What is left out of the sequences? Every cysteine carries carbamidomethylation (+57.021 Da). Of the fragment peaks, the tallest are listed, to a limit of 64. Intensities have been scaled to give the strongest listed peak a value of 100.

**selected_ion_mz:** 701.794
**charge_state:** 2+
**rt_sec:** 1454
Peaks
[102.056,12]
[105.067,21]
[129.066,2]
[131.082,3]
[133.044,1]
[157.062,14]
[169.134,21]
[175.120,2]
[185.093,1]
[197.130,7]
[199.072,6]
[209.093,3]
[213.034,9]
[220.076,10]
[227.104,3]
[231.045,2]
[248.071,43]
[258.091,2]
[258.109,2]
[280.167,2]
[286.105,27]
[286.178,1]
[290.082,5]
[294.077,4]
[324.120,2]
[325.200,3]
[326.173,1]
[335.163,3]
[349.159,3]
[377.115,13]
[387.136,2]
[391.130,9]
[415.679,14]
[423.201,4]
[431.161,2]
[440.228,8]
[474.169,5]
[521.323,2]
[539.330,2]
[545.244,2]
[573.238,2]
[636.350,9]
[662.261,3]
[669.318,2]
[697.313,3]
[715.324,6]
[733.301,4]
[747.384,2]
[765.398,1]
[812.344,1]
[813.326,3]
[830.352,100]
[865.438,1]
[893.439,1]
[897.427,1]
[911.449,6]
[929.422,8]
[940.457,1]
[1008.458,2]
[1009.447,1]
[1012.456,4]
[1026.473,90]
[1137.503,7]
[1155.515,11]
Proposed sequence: SCEPVPARDPCD, probability 0.99
Chemical formula: C55H87N17O22S2
Share of listed intensity explained: 77%
Species: Homo sapiens
Neutral mass: 1401.573 Da
Explained peaks:
| m/z | ion |
|---|---|
| 102.06 | E immonium |
| 133.04 | C(cam) immonium |
| 169.13 | PV-CO internal |
| 197.13 | PV internal |
| 209.09 | EP-H2O internal |
| 220.08 | a2 |
| 227.10 | EP internal |
| 248.07 | b2 |
| 258.09 | PC internal |
| 290.08 | CE internal |
| 294.08 | y2 |
| 325.20 | PAR internal |
| 326.17 | EPV internal |
| 377.12 | b3 |
| 387.14 | CEP internal |
| 391.13 | y3 |
| 415.68 | y7++ |
| 440.23 | PARD internal |
| 474.17 | b4 |
| 521.32 | PVPAR internal |
| 545.24 | a5 |
| 573.24 | b5 |
| 636.35 | PVPARD internal |
| 662.26 | y5 |
| 697.31 | PARDPC internal |
| 733.30 | y6 |
| 812.34 | y7-H2O |
| 813.33 | y7-NH3 |
| 830.35 | y7 |
| 897.43 | b8 |
| 929.42 | y8 |
| 1008.46 | y9-H2O |
| 1009.45 | y9-NH3 |
| 1012.46 | b9 |
| 1026.47 | y9 |
| 1137.50 | y10-H2O |
| 1155.52 | y10 |

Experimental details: The sample material stems from Homo sapiens. Peptide fragmentation: HCD.